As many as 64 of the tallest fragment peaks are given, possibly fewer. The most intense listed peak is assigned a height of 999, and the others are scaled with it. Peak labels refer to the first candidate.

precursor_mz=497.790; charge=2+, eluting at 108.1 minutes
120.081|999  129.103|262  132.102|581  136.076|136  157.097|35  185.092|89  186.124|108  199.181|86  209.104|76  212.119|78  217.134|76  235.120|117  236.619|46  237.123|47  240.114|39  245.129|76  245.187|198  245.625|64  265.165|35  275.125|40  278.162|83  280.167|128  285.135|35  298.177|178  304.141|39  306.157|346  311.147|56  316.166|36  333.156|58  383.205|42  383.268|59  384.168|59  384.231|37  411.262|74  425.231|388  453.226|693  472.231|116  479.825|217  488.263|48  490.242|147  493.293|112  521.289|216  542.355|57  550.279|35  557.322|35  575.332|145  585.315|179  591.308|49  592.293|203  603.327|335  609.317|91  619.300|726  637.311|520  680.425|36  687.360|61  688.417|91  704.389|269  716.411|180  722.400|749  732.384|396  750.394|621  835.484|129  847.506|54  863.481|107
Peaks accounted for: {"120.081": "immonium F", "132.102": "y1", "157.097": "PS-CO internal", "185.092": "PS internal", "209.104": "AH internal", "217.134": "a2", "235.120": "HP internal", "245.129": "b2", "245.187": "y2", "280.167": "PSL-H2O internal", "298.177": "PSL internal", "306.157": "PAH internal", "316.166": "b3", "411.262": "PSLL internal", "425.231": "a4", "453.226": "b4", "490.242": "PAHPS internal", "542.355": "y5", "550.279": "b5", "603.327": "PAHPSL internal", "609.317": "a6", "619.300": "b6-H2O", "637.311": "b6", "722.400": "a7", "732.384": "b7-H2O", "750.394": "b7", "835.484": "a8", "847.506": "y8", "863.481": "b8"}
First choice: FPAHPSLLL
Assignment confidence: 0.65
Alternative assignments: HPAFPSILL (prob. 0.30)
Another sequence also explains some of the peaks.

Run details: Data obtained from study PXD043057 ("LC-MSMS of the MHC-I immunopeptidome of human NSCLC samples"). Sample source (organism): Homo sapiens. Experimental condition: material: lung tumor tissue; clinical group: non-small cell lung carcinoma; extract: MHC class I immunoprecipitation (W6/32), eluted peptides. Which protease was used? None; the peptides were measured undigested. MS instrument: orbitrap.